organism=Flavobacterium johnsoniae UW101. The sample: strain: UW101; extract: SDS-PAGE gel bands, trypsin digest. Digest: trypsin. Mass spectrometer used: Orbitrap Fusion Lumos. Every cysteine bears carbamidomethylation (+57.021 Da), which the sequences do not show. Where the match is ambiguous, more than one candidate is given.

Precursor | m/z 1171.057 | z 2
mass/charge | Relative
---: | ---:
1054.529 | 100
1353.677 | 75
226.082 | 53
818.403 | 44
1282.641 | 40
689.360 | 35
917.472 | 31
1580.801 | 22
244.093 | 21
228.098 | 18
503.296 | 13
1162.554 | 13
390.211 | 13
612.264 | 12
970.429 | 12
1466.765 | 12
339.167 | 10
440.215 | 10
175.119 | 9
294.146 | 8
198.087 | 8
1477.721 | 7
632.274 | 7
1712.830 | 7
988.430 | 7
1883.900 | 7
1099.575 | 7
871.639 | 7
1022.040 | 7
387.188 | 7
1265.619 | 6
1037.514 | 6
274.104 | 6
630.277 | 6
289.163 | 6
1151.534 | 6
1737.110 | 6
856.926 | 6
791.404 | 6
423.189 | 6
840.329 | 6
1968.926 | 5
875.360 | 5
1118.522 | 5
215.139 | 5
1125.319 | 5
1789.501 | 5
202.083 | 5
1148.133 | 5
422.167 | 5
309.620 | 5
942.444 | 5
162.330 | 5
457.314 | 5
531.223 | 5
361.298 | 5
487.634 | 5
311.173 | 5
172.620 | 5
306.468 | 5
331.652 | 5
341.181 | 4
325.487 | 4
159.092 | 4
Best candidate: [Acetyl]-SNITGDMNIAIDHVEGELTNR, 85% or another sequence or form, 15%
Modifications: acetylation on the N-terminus
Matched intensity: 73%
Protein match: T9SS type A sorting domain-containing protein (Fjoh_3108, A5FF99)
Organism: Flavobacterium johnsoniae
Neutral mass: 2340.099 Da
Identified fragments:
y1	175.12
internal IT	215.14
b2-H2O	226.08
b2	244.09
internal TGD	274.10
y2	289.16
b3-H2O	339.17
internal ITGD	387.19
y3	390.21
b4-H2O	440.22
y4	503.30
b6-H2O	612.26
b6	630.28
y6	689.36
y7	818.40
b8	875.36
y8	917.47
y17++	942.44
b9-H2O	970.43
y9-NH3	1037.51
y9	1054.53
precursor-NH3++	1162.55
y11-NH3	1265.62
y11	1282.64
y12	1353.68
y13	1466.77
y14	1580.80
y17	1883.90